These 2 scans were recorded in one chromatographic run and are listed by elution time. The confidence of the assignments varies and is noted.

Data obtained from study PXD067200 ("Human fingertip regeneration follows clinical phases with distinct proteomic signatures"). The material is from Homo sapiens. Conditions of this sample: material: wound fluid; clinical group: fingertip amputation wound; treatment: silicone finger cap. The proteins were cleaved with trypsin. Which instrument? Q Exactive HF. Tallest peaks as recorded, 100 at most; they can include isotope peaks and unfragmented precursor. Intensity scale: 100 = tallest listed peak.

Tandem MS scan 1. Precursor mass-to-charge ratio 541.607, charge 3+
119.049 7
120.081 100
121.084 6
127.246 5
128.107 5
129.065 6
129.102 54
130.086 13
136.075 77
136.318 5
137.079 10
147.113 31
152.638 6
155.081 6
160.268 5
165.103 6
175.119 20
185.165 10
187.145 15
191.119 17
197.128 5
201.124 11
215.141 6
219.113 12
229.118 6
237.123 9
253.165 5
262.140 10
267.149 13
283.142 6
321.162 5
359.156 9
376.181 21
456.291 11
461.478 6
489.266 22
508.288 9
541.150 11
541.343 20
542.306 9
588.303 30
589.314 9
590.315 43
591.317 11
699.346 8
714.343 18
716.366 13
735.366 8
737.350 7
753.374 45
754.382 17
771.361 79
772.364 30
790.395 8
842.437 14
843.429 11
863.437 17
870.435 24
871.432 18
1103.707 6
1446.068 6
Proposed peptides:
1. [Acetyl]-LRTEGDGVYTLNDK, 0.35
Peak annotations: 128.11 a1; 129.10 y1-18; 130.09 y1-17; 136.08 Y immonium; 137.08 Y immonium iso1; 147.11 y1; 187.15 TL-28 internal; 197.13 TL-18 internal; 215.14 TL internal; 262.14 y2; 359.16 y3-17; 376.18 y3; 489.27 y4; 590.32 y5; 591.32 y5 iso1; 714.34 b6; 735.37 y6-18; 753.37 y6; 754.38 y6 iso1; 771.36 b7; 772.36 b7 iso1; 842.44 a8; 870.44 b8; 871.43 b8 iso1

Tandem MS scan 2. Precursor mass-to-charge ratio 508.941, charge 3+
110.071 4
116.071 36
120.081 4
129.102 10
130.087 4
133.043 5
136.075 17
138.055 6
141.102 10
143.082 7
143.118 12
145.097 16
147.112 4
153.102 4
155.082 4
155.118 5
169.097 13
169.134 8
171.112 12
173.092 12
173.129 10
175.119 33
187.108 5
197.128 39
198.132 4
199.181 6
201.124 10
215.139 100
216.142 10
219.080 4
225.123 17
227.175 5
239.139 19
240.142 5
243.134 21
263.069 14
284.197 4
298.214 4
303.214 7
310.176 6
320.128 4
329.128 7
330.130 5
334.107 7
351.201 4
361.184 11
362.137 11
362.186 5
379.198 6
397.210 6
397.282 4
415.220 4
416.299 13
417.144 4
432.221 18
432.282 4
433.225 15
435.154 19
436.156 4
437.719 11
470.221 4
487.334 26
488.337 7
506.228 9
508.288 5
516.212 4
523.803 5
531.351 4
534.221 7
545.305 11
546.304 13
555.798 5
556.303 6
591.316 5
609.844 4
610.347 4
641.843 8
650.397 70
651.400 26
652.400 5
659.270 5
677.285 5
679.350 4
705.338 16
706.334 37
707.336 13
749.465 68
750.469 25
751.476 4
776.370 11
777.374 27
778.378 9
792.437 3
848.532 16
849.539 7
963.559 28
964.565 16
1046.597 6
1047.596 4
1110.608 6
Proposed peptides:
1. [Acetyl]-TVTAM[Oxidation]DVVYALKR, 0.85
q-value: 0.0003
Taxon: Homo sapiens
Peak annotations: 116.07 a1; 136.08 Y immonium; 145.10 TA-28 internal; 155.08 TA-18 internal; 173.09 TA internal; 173.13 VT-28 internal; 175.12 y1; 201.12 VT internal; 215.14 a2; 216.14 a2 iso1; 219.08 AM[Oxidation] internal; 225.12 b2-18; 243.13 b2; 263.07 M[Oxidation]D internal; 303.21 y2; 320.13 TAM[Oxidation] internal; 334.11 AM[Oxidation]D internal; 362.14 M[Oxidation]DV internal; 397.21 b4-18; 415.22 b4; 416.30 y3; 435.15 TAM[Oxidation]D internal; 436.16 TAM[Oxidation]D internal iso1; 487.33 y4; 488.34 y4 iso1; 523.80 y9-64^2+; 555.80 y9^2+; 556.30 y9^2+ iso1; 591.32 y10^2+; 609.84 y11-64^2+; 610.35 y11-64^2+ iso1; 641.84 y11^2+; 650.40 y5; 651.40 y5 iso1; 652.40 y5 iso2; 659.27 b6-18; 677.29 b6; 749.47 y6; 750.47 y6 iso1; 751.48 y6 iso2; 848.53 y7; 849.54 y7 iso1; 963.56 y8; 964.57 y8 iso1; 1046.60 y9-64; 1047.60 y9-64 iso1; 1110.61 y9